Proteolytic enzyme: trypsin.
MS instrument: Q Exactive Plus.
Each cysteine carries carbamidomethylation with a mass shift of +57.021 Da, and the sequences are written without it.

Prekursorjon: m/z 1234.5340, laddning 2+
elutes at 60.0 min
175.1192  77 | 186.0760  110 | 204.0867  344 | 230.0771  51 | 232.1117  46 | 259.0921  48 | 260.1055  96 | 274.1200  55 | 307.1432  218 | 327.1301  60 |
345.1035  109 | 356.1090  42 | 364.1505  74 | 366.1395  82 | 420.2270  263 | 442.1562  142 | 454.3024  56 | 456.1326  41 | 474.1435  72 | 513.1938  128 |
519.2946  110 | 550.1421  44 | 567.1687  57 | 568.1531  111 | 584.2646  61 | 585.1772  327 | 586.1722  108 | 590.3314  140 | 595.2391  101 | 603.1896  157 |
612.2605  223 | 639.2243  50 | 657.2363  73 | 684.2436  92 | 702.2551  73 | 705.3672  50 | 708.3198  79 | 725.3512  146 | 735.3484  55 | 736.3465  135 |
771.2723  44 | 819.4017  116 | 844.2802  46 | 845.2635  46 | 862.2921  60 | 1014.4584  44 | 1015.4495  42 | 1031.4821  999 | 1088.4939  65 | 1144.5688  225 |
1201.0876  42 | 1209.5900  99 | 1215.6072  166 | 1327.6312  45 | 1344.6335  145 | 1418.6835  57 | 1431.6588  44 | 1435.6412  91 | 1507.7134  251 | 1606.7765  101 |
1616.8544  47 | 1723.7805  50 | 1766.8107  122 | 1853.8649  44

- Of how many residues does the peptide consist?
  Number of residues: 21.

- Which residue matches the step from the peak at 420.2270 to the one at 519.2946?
  Difference 99.0676, in line with valine (V) (residue mass 99.0684).

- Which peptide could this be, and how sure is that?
  EEDNDVCVYEALPDNDAVLCK - very strong, 99%

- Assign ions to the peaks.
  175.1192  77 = none | 186.0760  110 = none | 204.0867  344 = none | 230.0771  51 = DN internal | 232.1117  46 = VC-28 internal | 259.0921  48 = b2 | 260.1055  96 = VC internal | 274.1200  55 = LC internal | 307.1432  218 = y2 | 327.1301  60 = PDN internal |
345.1035  109 = DND internal | 356.1090  42 = b3-18 | 364.1505  74 = YEA internal | 366.1395  82 = none | 420.2270  263 = y3 | 442.1562  142 = PDND internal | 454.3024  56 = none | 456.1326  41 = none | 474.1435  72 = EDND internal | 513.1938  128 = PDNDA internal |
519.2946  110 = y4 | 550.1421  44 = none | 567.1687  57 = none | 568.1531  111 = none | 584.2646  61 = none | 585.1772  327 = b5-18 | 586.1722  108 = none | 590.3314  140 = y5 | 595.2391  101 = none | 603.1896  157 = b5 |
612.2605  223 = PDNDAV internal | 639.2243  50 = none | 657.2363  73 = none | 684.2436  92 = b6-18 | 702.2551  73 = b6 | 705.3672  50 = y6 | 708.3198  79 = none | 725.3512  146 = none | 735.3484  55 = none | 736.3465  135 = none |
771.2723  44 = none | 819.4017  116 = y7 | 844.2802  46 = b7-18 | 845.2635  46 = b7-17 | 862.2921  60 = b7 | 1014.4584  44 = y9-17 | 1015.4495  42 = none | 1031.4821  999 = y9 | 1088.4939  65 = none | 1144.5688  225 = y10 |
1201.0876  42 = none | 1209.5900  99 = none | 1215.6072  166 = y11 | 1327.6312  45 = y12-17 | 1344.6335  145 = y12 | 1418.6835  57 = none | 1431.6588  44 = none | 1435.6412  91 = none | 1507.7134  251 = y13 | 1606.7765  101 = y14 |
1616.8544  47 = none | 1723.7805  50 = none | 1766.8107  122 = y15 | 1853.8649  44 = none

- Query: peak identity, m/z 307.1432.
  The ion y2 gives the peak at m/z 307.1432; it corresponds to the last 2 residues (CK), charge 1+.